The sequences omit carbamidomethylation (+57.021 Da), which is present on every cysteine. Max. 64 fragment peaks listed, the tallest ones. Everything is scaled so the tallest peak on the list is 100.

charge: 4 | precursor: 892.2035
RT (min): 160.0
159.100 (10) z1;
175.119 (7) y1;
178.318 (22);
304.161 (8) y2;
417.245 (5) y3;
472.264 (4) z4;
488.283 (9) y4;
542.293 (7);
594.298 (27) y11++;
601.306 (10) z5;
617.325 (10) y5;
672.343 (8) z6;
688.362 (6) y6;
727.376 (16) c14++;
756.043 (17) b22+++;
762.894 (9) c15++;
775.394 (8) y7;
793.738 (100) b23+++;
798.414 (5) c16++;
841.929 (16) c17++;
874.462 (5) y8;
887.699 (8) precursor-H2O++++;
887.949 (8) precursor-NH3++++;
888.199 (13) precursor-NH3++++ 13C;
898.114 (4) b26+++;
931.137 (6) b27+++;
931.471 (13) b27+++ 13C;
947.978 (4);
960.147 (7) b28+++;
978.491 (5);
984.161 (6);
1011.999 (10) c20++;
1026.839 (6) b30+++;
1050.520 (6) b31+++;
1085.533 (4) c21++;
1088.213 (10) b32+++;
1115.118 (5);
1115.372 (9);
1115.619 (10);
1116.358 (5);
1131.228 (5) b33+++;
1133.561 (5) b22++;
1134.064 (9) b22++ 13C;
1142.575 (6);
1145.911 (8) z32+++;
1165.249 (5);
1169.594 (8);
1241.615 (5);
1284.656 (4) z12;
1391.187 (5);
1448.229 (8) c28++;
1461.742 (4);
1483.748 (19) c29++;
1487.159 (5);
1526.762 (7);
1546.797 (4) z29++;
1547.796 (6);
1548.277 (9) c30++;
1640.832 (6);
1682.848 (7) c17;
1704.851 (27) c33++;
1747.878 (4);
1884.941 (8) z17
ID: GGDVELAKDIAMHVAASNPEFLLPSEVSAEAIER
Estimated confidence: 0.99
Could also be: -
Modifications: none; Error: +2.2 ppm; Share of listed intensity explained: 79%; Cleavages seen: 18 of 33; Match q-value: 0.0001; Order not fixed by the main ion series: D3-E5, L6-V14, N18-E20, P24-E26

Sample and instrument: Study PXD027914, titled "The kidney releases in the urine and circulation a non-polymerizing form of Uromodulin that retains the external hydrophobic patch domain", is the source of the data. Conditions of this sample: organism: Homo sapiens; method: Orbitrap Fusion Lumos, trypsin digest, EThcD. The protease here was trypsin. Fragmentation by EThcD.